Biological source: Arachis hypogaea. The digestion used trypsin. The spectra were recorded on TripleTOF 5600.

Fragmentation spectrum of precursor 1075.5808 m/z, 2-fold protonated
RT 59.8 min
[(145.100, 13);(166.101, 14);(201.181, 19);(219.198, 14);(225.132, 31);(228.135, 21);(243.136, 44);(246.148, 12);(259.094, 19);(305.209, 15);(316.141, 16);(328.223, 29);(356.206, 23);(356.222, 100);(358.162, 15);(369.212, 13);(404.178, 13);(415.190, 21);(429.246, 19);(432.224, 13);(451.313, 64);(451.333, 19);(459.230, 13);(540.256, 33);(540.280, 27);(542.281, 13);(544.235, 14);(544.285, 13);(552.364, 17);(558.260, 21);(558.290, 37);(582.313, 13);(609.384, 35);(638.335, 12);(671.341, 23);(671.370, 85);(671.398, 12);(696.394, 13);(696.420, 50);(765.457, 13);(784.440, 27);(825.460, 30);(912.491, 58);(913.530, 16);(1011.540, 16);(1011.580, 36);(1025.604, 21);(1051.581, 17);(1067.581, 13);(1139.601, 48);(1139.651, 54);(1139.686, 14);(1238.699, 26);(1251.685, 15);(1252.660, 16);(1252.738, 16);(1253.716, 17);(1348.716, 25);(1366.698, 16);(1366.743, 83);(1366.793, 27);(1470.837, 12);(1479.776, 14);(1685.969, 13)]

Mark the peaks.
y1 +K[+304.2054] = 451.31, y2 +T = 552.36, y3 +G = 609.38, y4 +S = 696.42, y5 +E = 825.46, y6 +S = 912.49, y7 +L = 1025.60, y8 +N = 1139.60, y9 +L = 1252.74, y10 +N = 1366.74, y11 +I = 1479.78, b2 +[+42.0106]-SL = 243.14, b3 +L = 356.22, b5 +SD = 558.29, b6 +L = 671.37, b7 +I = 784.44, b9 +NL = 1011.58, b11 +NL = 1238.70, y10-H2O = 1348.72, b2-H2O = 225.13, b5-H2O = 540.26, a3 = 328.22, int. IN = 228.14, intact tag = 305.21

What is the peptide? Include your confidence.
[+42.0106]-SLLSDLINLNLSESGTK[+304.2054] [99%]

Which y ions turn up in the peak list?
y1, y2, y3, y4, y5, y6, y7, y8, y9, y10 and y11.

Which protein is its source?
Glutamine synthetase (Ahy_A05g022752, A0A445D1F4), residues 2 to 18 (not unique: other genes encoding it, 2).

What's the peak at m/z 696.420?
You are looking at y4 at m/z 696.420, which corresponds to the last 4 residues (SGTK), charge 1+.